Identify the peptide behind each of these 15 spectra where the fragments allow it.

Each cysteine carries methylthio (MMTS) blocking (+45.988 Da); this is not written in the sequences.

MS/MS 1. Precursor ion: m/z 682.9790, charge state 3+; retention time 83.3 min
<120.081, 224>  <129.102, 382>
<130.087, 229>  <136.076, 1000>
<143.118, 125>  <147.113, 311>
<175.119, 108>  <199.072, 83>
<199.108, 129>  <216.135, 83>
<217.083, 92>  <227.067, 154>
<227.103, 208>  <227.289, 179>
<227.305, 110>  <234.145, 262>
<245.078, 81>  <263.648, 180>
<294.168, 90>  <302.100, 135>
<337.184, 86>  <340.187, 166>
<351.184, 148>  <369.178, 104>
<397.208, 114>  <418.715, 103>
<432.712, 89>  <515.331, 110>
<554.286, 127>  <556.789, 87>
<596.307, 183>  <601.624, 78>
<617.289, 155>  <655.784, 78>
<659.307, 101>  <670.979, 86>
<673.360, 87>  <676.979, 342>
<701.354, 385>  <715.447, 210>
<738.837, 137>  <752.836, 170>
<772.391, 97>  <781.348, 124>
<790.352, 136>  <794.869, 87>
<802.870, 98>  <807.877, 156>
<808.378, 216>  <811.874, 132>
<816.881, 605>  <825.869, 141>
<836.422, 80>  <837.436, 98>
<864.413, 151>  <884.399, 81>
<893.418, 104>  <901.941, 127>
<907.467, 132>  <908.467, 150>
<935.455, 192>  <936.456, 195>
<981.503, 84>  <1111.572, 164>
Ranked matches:
1. EDGIGVENLTGSGAIAGAYSK with a calcium ion in place of two protons (+37.947 Da); the site is not settled, 0.90
Peak assignments:
129.10  y1-H2O
130.09  y1-NH3
136.08  imm(Y)
147.11  y1
199.11  y3 2+
216.14  y2-H2O
217.08  a2
227.07  b2-H2O
234.15  y2
245.08  b2
302.10  b3
397.21  y3
596.31  y6
601.62  y19 3+
676.98  parent-H2O 3+
738.84  y15 2+
807.88  y17-H2O 2+
808.38  y17-NH3 2+
816.88  y17 2+
864.41  y18-H2O 2+
893.42  y19-NH3 2+
901.94  y19 2+
981.50  y11

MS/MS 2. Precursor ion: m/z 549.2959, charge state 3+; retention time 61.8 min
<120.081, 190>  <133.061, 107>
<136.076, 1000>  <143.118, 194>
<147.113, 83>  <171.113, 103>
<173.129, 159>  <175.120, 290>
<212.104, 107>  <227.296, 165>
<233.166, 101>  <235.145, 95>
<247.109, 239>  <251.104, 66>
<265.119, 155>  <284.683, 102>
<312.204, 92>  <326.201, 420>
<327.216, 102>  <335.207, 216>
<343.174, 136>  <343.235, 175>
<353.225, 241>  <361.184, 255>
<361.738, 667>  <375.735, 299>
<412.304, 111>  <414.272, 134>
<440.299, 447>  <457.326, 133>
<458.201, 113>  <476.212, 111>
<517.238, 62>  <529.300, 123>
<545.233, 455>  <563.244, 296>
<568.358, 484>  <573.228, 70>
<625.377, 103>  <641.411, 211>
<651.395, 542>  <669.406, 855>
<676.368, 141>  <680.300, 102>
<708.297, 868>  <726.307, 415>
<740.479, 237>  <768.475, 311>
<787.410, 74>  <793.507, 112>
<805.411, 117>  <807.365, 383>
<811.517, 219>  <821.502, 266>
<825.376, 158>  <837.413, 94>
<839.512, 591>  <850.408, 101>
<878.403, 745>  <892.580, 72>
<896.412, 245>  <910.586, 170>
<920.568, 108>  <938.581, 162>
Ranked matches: none found

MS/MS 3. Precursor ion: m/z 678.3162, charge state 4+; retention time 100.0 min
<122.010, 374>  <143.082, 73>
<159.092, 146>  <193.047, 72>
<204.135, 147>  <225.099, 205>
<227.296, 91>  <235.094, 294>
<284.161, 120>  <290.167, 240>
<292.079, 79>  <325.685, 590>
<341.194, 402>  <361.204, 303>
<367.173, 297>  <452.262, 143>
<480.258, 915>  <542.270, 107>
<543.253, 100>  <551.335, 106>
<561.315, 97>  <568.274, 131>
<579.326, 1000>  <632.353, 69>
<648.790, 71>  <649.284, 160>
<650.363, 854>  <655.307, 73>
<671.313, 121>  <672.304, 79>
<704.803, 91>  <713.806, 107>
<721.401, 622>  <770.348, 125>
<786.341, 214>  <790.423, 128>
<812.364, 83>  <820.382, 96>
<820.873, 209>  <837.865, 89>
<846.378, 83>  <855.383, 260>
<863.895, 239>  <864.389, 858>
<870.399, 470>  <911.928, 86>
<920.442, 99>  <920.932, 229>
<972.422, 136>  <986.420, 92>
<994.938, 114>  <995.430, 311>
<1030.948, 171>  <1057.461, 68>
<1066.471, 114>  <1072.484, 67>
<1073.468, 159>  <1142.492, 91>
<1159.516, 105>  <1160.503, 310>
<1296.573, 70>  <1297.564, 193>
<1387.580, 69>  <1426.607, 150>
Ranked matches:
1. HSAALVAACISTIEHSTWN(+0.98)ESNHGK, 0.80
2. HSAALVAACISTIEHSTWNESN(+0.98)HGK, 0.20
Localization is not certain.
Peak assignments under the best match:
143.08  AA internal
159.09  imm(W)
204.14  y2
225.10  b2
290.17  b6 2+
292.08  AAC internal
325.69  b7 2+
341.19  y3
361.20  b8 2+
367.17  b4
452.26  a5
480.26  b5
542.27  y5
551.34  a6
561.32  b6-H2O
579.33  b6
632.35  b7-H2O
649.28  y11 2+
650.36  b7
671.31  y6
704.80  y12-H2O 2+
713.81  y12 2+
721.40  b8
770.35  y13 2+
786.34  y7
812.36  y14-NH3 2+
820.87  y14 2+
855.38  b24 3+
864.39  y15 2+
870.40  b9
911.93  y16-H2O 2+
920.93  y16 2+
972.42  y8
986.42  y17-H2O 2+
995.43  y17 2+
1030.95  y18 2+
1057.46  y19-H2O 2+
1066.47  y19 2+
1073.47  y9
1142.49  y10-H2O
1160.50  y10
1297.56  y11
1426.61  y12

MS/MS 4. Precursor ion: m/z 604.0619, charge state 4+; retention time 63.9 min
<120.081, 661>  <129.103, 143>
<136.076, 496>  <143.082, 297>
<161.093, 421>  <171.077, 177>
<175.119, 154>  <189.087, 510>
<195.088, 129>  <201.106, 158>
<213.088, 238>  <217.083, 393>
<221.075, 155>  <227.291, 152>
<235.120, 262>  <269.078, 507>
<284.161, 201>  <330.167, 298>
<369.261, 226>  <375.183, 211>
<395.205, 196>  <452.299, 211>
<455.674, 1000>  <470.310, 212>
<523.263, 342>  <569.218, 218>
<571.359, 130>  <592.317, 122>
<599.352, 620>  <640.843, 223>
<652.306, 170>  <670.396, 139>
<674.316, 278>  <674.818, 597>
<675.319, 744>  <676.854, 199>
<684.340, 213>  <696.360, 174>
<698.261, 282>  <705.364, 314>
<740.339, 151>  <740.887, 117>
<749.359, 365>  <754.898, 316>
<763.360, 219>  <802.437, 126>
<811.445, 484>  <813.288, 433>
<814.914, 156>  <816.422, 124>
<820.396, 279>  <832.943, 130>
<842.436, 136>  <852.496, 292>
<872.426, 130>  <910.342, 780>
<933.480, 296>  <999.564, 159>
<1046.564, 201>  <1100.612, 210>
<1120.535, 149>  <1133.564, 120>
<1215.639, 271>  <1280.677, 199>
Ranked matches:
1. KLVT(+27.99)EADGYQPHLIAPEQGYR, 0.50
2. K(+27.99)LVTEADGYQPHLIAPEQGYR, 0.20
3. (+27.99)-KLVTEADGYQPHLIAPEQGYR, 0.15
Localization is not certain.
Peak assignments under the best match:
136.08  imm(Y)
175.12  y1
375.18  y6 2+
395.21  y3
523.26  y4
592.32  y10 2+
640.84  y11 2+
652.31  y5
684.34  b12 2+
696.36  y12-NH3 2+
749.36  y6
814.91  y14 2+
820.40  y7
832.94  b15 2+
872.43  y15 2+
933.48  y8
1046.56  y9
1280.68  y11

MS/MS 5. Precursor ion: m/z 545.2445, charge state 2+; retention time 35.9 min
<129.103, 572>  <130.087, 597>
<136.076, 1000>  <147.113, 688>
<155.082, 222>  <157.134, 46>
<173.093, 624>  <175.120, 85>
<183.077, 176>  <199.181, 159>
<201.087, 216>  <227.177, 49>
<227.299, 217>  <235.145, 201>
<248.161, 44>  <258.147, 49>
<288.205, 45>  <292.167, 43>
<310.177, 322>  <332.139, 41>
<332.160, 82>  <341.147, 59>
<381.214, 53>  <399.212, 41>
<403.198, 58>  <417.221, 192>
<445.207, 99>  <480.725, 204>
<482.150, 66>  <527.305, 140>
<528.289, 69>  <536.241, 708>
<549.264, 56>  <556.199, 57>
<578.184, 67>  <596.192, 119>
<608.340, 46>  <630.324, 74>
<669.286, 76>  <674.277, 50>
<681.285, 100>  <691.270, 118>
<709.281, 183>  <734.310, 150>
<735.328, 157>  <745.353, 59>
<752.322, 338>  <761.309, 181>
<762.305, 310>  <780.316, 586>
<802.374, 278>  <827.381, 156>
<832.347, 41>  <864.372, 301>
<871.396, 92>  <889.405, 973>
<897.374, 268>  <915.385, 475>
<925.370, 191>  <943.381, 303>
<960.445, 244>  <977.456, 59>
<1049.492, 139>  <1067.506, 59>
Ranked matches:
1. EASGDNLAYK and a sodium ion in place of a proton (+21.982 Da), position not fixed by the fragments, 0.90
Peak assignments:
129.10  y1-H2O
130.09  y1-NH3
136.08  imm(Y)
147.11  y1
173.09  a2
183.08  b2-H2O
201.09  b2
292.17  y2-H2O
310.18  y2
381.21  y3
445.21  y8 2+
480.73  y9 2+
482.15  b5
536.24  parent-H2O 2+
578.18  b6-H2O
596.19  b6
608.34  y5
681.29  a7
691.27  b7-H2O
709.28  b7
745.35  y6
752.32  a8
762.31  b8-H2O
780.32  b8
802.37  y7
871.40  y8-H2O
889.41  y8
915.39  a9
925.37  b9-H2O
943.38  b9
960.45  y9

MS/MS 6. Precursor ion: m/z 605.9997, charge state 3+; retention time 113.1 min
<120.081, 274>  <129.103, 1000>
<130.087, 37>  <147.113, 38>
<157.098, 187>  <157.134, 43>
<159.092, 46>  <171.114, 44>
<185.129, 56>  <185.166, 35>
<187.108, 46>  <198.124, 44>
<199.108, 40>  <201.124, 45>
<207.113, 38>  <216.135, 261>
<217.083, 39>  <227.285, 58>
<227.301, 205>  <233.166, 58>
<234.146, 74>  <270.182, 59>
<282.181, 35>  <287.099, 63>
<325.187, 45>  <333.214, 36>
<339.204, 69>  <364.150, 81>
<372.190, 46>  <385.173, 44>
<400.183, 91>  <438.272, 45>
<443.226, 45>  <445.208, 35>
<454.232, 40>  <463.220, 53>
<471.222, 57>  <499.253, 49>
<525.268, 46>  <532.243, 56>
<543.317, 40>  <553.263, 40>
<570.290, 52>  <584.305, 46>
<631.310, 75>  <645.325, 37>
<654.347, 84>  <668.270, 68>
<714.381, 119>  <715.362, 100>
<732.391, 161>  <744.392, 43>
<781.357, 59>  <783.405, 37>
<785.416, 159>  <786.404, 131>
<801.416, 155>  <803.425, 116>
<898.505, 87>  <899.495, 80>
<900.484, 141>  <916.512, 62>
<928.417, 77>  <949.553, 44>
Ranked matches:
1. GVLSVSE(-18.01)FVLAGDNLVSK, 0.35
2. GVLSVS(-18.01)EFVLAGDNLVSK, 0.30
3. GVLS(-18.01)VSEFVLAGDNLVSK, 0.25
Localization is not certain.
Peak assignments under the best match:
120.08  imm(F)
129.10  a2
130.09  y1-NH3
147.11  y1
157.10  b2
157.13  LA-CO internal
185.13  LA internal
187.11  SV internal
201.12  LS internal
216.14  y2-H2O
234.15  y2
270.18  b3
287.10  GDN internal
333.21  y3
339.20  b4-H2O
385.17  SVSE(-18.01) internal
400.18  GDNL internal
438.27  b5-H2O
445.21  VSE(-18.01)F internal
543.32  b6
654.35  b7
714.38  y7-H2O
715.36  y7-NH3
732.39  y7
783.41  b8-H2O
785.42  y8-H2O
786.40  y8-NH3
801.42  b8
803.43  y8
898.51  y9-H2O
900.48  b9
916.51  y9

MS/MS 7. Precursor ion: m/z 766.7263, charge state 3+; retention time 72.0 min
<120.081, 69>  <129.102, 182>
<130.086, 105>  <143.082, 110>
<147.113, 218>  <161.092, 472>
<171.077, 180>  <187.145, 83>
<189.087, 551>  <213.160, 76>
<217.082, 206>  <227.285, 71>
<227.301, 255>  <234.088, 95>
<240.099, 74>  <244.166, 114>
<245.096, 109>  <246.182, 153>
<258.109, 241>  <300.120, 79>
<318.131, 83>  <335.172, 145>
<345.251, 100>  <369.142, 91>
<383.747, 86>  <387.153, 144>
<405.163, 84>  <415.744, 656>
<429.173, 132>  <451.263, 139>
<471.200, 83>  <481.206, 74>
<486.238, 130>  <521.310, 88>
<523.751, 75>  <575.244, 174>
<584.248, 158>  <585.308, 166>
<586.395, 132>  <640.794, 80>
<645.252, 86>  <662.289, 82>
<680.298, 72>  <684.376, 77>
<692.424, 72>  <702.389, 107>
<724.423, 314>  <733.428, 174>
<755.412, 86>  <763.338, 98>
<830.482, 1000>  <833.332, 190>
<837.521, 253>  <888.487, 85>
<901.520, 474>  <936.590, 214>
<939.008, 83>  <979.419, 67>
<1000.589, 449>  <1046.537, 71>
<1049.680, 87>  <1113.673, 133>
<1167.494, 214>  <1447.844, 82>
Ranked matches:
1. TSSETSSH(+15.99)PPGTIVAPM(+15.99)AGLVVK, 0.65
Peak assignments:
129.10  y1-H2O
130.09  y1-NH3
147.11  y1
161.09  a2
171.08  b2-H2O
189.09  b2
213.16  IV internal
217.08  SE internal
245.10  PM(+15.99) internal
246.18  y2
258.11  b3-H2O
300.12  SET-H2O internal
318.13  SET internal
345.25  y3
383.75  y8-CH4SO 2+
387.15  b4-H2O
405.16  b4
415.74  y8 2+
429.17  TSSH(+15.99) internal
451.26  y9 2+
486.24  PM(+15.99)AGL internal
584.25  b12-H2O 2+
585.31  PM(+15.99)AGLV internal
586.40  y6
640.79  b13-H2O 2+
724.42  y15-H2O 2+
733.43  y7
830.48  y8
833.33  b8
837.52  y9-CH4SO
901.52  y9
936.59  y10-CH4SO
1000.59  y10
1046.54  y21-H2O 2+
1049.68  y11-CH4SO
1113.67  y11
1167.49  b12-H2O
1447.84  y15-H2O

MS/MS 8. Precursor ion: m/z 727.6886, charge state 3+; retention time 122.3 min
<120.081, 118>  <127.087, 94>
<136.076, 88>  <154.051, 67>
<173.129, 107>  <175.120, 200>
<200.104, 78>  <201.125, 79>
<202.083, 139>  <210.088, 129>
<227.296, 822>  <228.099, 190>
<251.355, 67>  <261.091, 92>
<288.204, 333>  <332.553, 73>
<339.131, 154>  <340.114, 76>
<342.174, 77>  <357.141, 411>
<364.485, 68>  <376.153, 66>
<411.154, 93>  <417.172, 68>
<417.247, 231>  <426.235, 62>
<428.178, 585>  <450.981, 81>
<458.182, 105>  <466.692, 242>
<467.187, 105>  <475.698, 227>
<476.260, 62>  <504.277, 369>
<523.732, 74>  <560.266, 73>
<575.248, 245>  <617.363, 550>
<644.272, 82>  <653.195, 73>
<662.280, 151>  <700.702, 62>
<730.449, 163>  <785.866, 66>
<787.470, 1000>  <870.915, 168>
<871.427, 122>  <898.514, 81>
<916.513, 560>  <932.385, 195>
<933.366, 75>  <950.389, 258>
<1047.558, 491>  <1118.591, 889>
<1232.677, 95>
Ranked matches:
1. (+26.02)-NSEAFSSNSIAMEGILSELR, 0.90
Calculated monoisotopic mass: 2180.0419 Da
Precursor mass error: +0.9 ppm
Peak assignments:
120.08  imm(F)
173.13  SI-CO internal
175.12  y1
200.10  a2
201.13  SI internal
202.08  SN internal
210.09  b2-H2O
228.10  b2
261.09  ME internal
288.20  y2
339.13  b3-H2O
340.11  b3-NH3
357.14  b3
411.15  b4-NH3
417.25  y3
428.18  b4
504.28  y4
575.25  b5
617.36  y5
644.27  b6-H2O
662.28  b6
730.45  y6
787.47  y7
916.51  y8
932.39  b9-H2O
933.37  b9-NH3
950.39  b9
1047.56  y9
1118.59  y10

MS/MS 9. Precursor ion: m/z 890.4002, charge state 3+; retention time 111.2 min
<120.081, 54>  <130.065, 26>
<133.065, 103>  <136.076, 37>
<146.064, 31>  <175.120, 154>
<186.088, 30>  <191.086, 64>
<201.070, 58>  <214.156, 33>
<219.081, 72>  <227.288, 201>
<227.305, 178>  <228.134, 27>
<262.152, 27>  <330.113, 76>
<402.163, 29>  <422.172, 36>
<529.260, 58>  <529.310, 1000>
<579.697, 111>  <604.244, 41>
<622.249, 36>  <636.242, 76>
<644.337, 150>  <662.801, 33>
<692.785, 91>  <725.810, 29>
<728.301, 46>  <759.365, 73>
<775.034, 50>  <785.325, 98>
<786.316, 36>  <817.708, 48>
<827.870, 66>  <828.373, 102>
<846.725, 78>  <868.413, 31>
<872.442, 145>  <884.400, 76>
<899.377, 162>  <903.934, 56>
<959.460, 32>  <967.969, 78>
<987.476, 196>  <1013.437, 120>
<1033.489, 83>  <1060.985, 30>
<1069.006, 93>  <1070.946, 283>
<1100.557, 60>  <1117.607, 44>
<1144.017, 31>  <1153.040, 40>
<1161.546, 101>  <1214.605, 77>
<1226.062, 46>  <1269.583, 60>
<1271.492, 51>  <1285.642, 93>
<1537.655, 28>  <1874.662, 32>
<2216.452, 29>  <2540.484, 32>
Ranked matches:
1. MSEGQAMQAGELIANLDLDDPSAVR plus a calcium ion in place of two protons (+37.947 Da), site not determined, 0.90
Peak assignments:
175.12  y1
186.09  GQ internal
191.09  a2
201.07  b2-H2O
219.08  b2
228.13  NL internal
330.11  b3-H2O
402.16  SEGQ internal
529.31  y5
604.24  b6
644.34  y6
759.37  y7
817.71  y23 3+
846.73  y24 3+
868.41  y16 2+
872.44  y8
884.40  parent-H2O 3+
903.93  y17 2+
959.46  y18-NH3 2+
967.97  y18 2+
987.48  y9
1033.49  y19 2+
1069.01  y20 2+
1100.56  y10
1153.04  y22-NH3 2+
1161.55  y22 2+
1214.61  y11
1226.06  y23 2+
1269.58  y24 2+
1285.64  y12

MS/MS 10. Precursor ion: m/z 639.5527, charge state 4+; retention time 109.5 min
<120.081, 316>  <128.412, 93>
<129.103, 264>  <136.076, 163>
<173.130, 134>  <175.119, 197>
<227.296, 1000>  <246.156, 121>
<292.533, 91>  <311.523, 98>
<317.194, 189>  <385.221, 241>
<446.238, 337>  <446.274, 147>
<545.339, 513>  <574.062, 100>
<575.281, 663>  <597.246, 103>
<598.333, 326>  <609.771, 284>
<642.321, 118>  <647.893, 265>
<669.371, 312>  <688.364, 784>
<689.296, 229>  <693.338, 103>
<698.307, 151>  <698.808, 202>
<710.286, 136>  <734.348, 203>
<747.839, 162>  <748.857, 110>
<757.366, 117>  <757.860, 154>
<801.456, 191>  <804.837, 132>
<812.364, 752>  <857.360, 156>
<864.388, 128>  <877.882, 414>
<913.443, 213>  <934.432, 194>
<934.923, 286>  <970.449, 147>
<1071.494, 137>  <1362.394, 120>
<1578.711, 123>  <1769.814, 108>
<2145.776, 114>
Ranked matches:
1. RVEVNAEDEETTVEMILEEAAR + a sodium ion in place of a proton (+21.982 Da) (site open), 0.90
Peak assignments:
120.08  b2-NH3 2+
175.12  y1
246.16  y2
317.19  y3
385.22  b3
446.24  y4
575.28  y5
598.33  b5
669.37  b6
688.36  y6
689.30  b12-H2O 2+
698.31  b12 2+
698.81  b12 2+ iso1
747.84  b13 2+
748.86  y13-NH3 2+
757.37  y13 2+
801.46  y7
812.36  b14 2+
877.88  b15 2+
913.44  b8
934.43  b16 2+
934.92  y16-H2O 2+

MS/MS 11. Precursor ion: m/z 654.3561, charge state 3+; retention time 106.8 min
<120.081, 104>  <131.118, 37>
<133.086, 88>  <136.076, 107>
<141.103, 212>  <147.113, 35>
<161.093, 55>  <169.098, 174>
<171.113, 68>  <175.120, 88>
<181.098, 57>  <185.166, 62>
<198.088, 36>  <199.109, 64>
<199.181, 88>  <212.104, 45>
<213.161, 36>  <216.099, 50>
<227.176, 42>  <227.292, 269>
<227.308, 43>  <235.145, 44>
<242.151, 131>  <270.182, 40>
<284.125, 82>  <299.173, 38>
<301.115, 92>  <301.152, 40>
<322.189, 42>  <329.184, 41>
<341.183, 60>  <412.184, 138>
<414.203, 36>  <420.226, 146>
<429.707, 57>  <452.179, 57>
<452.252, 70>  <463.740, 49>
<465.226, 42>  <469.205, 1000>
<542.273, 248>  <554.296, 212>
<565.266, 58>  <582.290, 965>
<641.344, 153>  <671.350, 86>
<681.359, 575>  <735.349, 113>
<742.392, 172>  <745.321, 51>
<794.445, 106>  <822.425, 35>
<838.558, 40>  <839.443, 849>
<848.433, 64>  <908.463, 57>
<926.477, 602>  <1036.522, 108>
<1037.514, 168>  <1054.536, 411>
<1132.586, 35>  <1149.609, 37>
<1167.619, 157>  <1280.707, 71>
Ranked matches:
1. (+26.02)-AADQGLVILQSPTVGYFR, 0.90
Calculated monoisotopic mass: 1960.0418 Da
Precursor mass error: +2.4 ppm
Peak assignments:
120.08  imm(F)
136.08  imm(Y)
141.10  a2
169.10  b2
171.11  GL internal
175.12  y1
181.10  PT-H2O internal
185.17  LV-CO internal
198.09  QS-H2O internal
199.11  PT internal
199.18  IL-CO internal
213.16  LV internal
216.10  QS internal
227.18  IL internal
242.15  LQ internal
270.18  GLV internal
284.13  b3
299.17  QGL internal
301.12  DQG internal
322.19  y2
329.18  LQS internal
412.18  b4
414.20  DQGL internal
420.23  y7 2+
452.18  b5-NH3
463.74  y8 2+
469.21  b5
542.27  y4
554.30  a6
565.27  b6-NH3
582.29  b6
641.34  y5
681.36  b7
742.39  y6
794.45  b8
822.43  y7-NH3
839.44  y7
908.46  y8-H2O
926.48  y8
1036.52  y9-H2O
1037.51  y9-NH3
1054.54  y9
1149.61  y10-H2O
1167.62  y10
1280.71  y11

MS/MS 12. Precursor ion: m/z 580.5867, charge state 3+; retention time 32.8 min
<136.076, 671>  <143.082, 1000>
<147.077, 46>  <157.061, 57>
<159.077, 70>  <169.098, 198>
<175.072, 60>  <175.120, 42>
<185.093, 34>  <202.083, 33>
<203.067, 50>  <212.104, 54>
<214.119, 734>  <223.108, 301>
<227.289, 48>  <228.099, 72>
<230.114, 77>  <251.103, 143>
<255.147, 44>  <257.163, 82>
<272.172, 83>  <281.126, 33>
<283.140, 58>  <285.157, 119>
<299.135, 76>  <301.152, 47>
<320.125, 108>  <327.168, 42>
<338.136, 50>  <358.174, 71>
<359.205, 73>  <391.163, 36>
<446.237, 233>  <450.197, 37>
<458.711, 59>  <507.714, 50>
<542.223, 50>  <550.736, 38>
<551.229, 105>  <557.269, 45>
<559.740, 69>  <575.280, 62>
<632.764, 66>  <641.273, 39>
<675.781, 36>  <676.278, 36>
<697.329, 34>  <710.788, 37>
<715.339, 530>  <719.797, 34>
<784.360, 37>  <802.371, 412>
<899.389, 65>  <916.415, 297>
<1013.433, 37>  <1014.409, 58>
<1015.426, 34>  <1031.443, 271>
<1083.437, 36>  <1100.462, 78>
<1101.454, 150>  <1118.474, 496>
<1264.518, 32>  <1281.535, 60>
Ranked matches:
1. AAAASSYSDNSGT(-18.01)ESSPR, 0.85
Calculated monoisotopic mass: 1738.7394 Da
Precursor mass error: -0.7 ppm
Peak assignments:
136.08  imm(Y)
143.08  b2
147.08  SS-CO internal
157.06  SS-H2O internal
159.08  AS internal
175.07  SS internal
175.12  y1
185.09  SP internal
202.08  NS internal
203.07  SD internal
212.10  AAS-H2O internal
214.12  b3
223.11  SY-CO internal
228.10  SGT(-18.01) internal
230.11  AAS internal
251.10  SY internal
255.15  y2-NH3
257.16  a4
272.17  y2
285.16  b4
301.15  AAAS internal
320.13  SSY-H2O internal
338.14  SSY internal
358.17  y7 2+
359.21  y3
446.24  y4
450.20  y9-NH3 2+
458.71  y9 2+
507.71  y10-NH3 2+
550.74  y11-H2O 2+
551.23  y11-NH3 2+
557.27  y5-H2O
559.74  y11 2+
575.28  y5
632.76  y12-NH3 2+
641.27  y12 2+
675.78  y13-H2O 2+
676.28  y13-NH3 2+
697.33  y7-H2O
715.34  y7
719.80  y14-NH3 2+
784.36  y8-H2O
802.37  y8
899.39  y9-NH3
916.42  y9
1013.43  y10-H2O
1014.41  y10-NH3
1031.44  y10
1100.46  y11-H2O
1101.45  y11-NH3
1118.47  y11
1264.52  y12-NH3
1281.54  y12

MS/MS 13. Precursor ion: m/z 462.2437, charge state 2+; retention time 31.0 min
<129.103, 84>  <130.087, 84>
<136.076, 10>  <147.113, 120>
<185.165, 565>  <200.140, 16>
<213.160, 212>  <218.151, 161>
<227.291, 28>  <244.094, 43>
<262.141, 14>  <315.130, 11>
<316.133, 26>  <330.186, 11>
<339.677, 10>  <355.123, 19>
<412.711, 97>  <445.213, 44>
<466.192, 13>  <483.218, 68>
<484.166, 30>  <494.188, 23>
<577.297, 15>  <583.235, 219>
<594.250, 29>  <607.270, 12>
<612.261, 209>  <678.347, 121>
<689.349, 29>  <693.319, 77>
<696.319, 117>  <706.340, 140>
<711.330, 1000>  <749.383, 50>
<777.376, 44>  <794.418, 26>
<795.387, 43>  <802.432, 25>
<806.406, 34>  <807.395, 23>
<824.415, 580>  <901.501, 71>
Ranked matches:
1. VLVENEAK plus a sodium ion in place of a proton (+21.982 Da), site not determined, 0.90
Peak assignments:
129.10  y1-H2O
130.09  y1-NH3
147.11  y1
185.17  a2
200.14  y2-H2O
213.16  b2
218.15  y2
244.09  NE internal
315.13  NEA internal
412.71  y7 2+
494.19  VE(+21.98)NE internal
577.30  b5
594.25  y5-H2O
612.26  y5
678.35  a6
693.32  y6-H2O
706.34  b6
711.33  y6
749.38  a7
777.38  b7
806.41  y7-H2O
807.40  y7-NH3
824.42  y7

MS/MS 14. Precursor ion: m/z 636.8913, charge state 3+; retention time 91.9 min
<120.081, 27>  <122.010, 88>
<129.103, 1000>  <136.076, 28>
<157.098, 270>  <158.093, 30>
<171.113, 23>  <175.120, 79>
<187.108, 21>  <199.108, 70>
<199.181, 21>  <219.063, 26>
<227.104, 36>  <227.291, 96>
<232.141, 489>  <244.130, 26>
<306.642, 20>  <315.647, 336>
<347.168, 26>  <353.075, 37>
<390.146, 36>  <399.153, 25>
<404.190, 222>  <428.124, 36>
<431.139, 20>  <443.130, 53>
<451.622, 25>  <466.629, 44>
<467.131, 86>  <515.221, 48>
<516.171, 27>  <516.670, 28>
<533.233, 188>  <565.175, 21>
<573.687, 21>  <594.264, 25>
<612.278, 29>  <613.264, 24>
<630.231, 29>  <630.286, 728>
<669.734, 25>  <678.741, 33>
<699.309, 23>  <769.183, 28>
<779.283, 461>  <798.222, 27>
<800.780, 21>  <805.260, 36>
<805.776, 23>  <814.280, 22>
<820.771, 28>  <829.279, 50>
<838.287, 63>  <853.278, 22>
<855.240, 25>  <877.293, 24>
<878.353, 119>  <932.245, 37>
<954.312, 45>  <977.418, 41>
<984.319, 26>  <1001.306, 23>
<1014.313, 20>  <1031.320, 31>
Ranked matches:
1. GVSGSCNIDVVCPEGDGR with an iron(III) ion in place of three protons (+52.911 Da); the site is not settled, 0.90
Peak assignments:
129.10  a2
157.10  b2
158.09  y1-NH3
175.12  y1
187.11  VS internal
199.11  PE-CO internal
227.10  PE internal
232.14  y2
244.13  b3
306.64  y6-H2O 2+
315.65  y6 2+
347.17  y3
390.15  y7 2+
399.15  PEGD internal
404.19  y4
515.22  y5-H2O
533.23  y5
612.28  y6-H2O
613.26  y6-NH3
630.29  y6
779.28  y7
878.35  y8
932.25  b9
977.42  y9
1031.32  b10

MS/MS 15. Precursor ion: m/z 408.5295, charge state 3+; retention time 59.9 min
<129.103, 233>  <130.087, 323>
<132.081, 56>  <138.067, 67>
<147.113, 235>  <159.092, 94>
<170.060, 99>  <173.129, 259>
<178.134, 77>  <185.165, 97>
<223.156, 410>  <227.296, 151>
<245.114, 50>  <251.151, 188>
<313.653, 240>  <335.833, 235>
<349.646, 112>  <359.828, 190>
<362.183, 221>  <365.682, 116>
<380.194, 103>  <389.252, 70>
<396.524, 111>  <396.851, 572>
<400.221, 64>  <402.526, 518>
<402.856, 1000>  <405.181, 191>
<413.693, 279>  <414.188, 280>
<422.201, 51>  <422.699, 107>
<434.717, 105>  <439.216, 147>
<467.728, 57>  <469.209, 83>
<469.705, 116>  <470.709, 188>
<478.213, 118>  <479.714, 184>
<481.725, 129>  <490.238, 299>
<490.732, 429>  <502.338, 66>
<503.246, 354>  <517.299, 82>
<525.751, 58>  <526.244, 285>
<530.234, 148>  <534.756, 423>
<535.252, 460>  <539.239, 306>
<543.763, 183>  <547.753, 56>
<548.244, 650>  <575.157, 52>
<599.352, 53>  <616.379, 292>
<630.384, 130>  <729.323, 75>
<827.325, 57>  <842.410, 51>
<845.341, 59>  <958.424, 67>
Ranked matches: no confident match

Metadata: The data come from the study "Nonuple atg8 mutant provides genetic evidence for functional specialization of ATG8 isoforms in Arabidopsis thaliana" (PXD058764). The sample was obtained from Arabidopsis thaliana. Experimental condition: strain: Col-0; material: seedlings, 7-day-old; extract: streptavidin pull-down of biotinylated proteins, on-bead trypsin digest. Cleaved with trypsin. Measured on Orbitrap Exploris 480 (HCD).